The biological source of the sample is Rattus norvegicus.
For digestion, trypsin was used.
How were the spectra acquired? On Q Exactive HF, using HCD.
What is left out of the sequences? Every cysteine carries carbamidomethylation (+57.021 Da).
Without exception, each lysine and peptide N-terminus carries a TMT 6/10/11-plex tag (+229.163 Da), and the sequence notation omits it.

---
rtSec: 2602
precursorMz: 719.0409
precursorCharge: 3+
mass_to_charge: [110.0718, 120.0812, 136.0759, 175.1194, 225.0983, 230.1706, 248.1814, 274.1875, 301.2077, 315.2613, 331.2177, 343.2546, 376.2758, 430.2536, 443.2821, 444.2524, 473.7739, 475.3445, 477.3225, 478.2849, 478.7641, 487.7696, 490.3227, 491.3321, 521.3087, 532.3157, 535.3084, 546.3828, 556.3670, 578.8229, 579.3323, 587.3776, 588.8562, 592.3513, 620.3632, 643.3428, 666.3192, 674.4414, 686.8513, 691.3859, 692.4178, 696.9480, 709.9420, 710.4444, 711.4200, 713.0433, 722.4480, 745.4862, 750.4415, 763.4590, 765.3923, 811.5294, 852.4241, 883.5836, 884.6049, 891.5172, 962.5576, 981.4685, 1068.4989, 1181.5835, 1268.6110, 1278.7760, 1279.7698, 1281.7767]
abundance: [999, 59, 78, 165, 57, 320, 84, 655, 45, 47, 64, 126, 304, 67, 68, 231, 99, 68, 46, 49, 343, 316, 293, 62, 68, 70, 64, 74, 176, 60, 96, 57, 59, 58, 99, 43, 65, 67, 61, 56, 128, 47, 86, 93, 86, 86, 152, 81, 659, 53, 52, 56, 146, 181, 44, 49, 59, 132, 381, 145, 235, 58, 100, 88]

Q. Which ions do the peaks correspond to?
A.
  110.0718 imm H
  120.0812 imm F
  136.0759 imm Y
  175.1194 y1
  225.0983 internal HS
  230.1706 cleaved tag
  274.1875 y2
  315.2613 a1
  343.2546 b1
  444.2524 b5^2+
  478.7641 b6-18^2+
  487.7696 b6^2+
  490.3227 b2
  535.3084 b7-18^2+
  578.8229 b8-18^2+
  587.3776 b3
  643.3428 b9-18^2+
  666.3192 y5
  713.0433 prec-18^3+
  722.4480 a4
  750.4415 b4
  765.3923 y6
  852.4241 y7
  981.4685 y8
  1068.4989 y9
  1181.5835 y10
  1268.6110 y11

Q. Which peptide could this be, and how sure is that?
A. IFPYHSISESVNYDVR (confident, 99%)

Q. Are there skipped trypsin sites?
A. None present.

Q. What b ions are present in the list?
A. b1, b2, b3, b4, b5 and b6.

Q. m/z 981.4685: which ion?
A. For m/z 981.4685, the assignment is y8: the last 8 residues (ESVNYDVR), charge 1+.